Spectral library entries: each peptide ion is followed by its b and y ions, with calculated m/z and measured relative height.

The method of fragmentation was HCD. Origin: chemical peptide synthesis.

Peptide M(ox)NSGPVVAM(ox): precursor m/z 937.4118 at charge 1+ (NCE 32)
166.053 Th / 41 (y_1+)
237.090 Th / 50 (y_2+)
262.086 Th / 86 (b_2+)
336.159 Th / 70 (y_3+)
349.118 Th / 51 (b_3+)
406.139 Th / 42 (b_4+)
532.280 Th / 100 (y_5+)
589.301 Th / 42 (y_6+)
602.260 Th / 57 (b_6+)
676.333 Th / 19 (y_7+)
701.329 Th / 36 (b_7+)
772.366 Th / 17 (b_8+)

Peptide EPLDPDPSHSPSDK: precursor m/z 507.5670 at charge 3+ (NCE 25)
147.113 Th / 1 (y_1+)
427.704 Th / 20 (y_8++)
446.225 Th / 1 (y_4+)
485.217 Th / 4 (y_9++)
533.257 Th / 2 (y_5+)
533.744 Th / 100 (y_10++)
591.257 Th / 21 (y_11++)
647.799 Th / 9 (y_12++)
670.315 Th / 1 (y_6+)
854.400 Th / 9 (y_8+)

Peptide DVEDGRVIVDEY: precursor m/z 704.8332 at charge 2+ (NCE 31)
182.081 Th / 63 (y_1+)
215.103 Th / 63 (b_2+)
311.124 Th / 11 (y_2+)
344.145 Th / 22 (b_3+)
386.185 Th / 3 (b_7++)
426.151 Th / 12 (y_3+)
442.727 Th / 6 (b_8++)
459.172 Th / 3 (b_4+)
492.261 Th / 2 (b_9++)
525.219 Th / 5 (y_4+)
549.775 Th / 2 (b_10++)
672.295 Th / 14 (b_6+)
771.363 Th / 22 (b_7+)
884.447 Th / 100 (b_8+)
950.494 Th / 15 (y_8+)
983.516 Th / 67 (b_9+)
1065.521 Th / 21 (y_9+)
1098.543 Th / 61 (b_10+)
1194.564 Th / 36 (y_10+)
1227.585 Th / 35 (b_11+)